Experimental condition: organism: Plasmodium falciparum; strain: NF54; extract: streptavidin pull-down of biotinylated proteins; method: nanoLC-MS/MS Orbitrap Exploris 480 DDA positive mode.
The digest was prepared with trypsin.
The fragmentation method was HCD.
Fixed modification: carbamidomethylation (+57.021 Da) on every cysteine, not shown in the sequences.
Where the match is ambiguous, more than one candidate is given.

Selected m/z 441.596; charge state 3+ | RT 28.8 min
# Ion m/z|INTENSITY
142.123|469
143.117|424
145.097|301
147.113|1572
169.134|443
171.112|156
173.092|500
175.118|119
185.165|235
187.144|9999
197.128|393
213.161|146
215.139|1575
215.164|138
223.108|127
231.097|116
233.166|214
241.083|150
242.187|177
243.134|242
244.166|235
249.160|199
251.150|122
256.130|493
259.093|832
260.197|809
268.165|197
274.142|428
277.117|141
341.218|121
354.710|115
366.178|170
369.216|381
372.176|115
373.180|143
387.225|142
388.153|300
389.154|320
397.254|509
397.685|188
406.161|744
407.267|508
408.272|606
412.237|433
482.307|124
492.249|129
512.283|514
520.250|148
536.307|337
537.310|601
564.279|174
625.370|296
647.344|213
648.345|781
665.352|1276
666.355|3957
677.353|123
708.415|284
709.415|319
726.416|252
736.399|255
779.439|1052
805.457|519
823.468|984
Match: ITATLPTIN[Deamidated]HLK
P(correct): 0.99
PTMs: deamidation on N9 | Formula: C60H103N15O18 | Theoretical neutral mass: 1321.7606 Da | Share of listed intensity explained: 55% | Measured neutral mass: 1321.766 Da | Order not fixed by the main ion series: I1-T2, A3-T4
Ions assigned:
147.113: y1
260.197: y2
397.254: y3
512.283: y4
625.370: y5
726.416: y6
823.468: y7
412.237: y7++
215.139: b2
387.225: b4
242.187: y2-H2O
354.710: y6-H2O++
805.457: y7-H2O
197.128: b2-H2O
268.165: b3-H2O
369.216: b4-H2O
187.144: a2
145.097: int TA-CO
173.092: int TA
251.150: int HL
256.130: int TAT-H2O
274.142: int TAT
366.178: int IN[Deamidated]H
564.279: int PTIN[Deamidated]H